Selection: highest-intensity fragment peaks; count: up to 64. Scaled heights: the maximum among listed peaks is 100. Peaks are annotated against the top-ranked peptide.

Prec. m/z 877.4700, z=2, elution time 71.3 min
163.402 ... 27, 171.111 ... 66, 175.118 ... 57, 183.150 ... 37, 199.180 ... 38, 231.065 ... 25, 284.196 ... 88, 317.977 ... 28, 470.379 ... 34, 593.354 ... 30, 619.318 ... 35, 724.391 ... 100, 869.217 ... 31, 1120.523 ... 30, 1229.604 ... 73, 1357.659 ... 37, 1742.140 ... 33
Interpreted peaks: [(175.12, "y1"), (593.35, "y5"), (724.39, "y6"), (1229.60, "y11"), (1357.66, "y12"), (171.11, "b2"), (284.20, "b3")]
Match: VALIQGSFVDMPLHAR 0.90
PTMs: none; Intensity explained: 59%; Species: Nitrospira moscoviensis; Measured neutral mass: 1752.925 Da; Residues whose order the peaks leave open: V1-A2, G6-D10, P12-A15

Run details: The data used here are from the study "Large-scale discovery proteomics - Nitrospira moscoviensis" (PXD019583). The origin of the sample is Nitrospira moscoviensis. Protease: trypsin. Spectra from Q Exactive.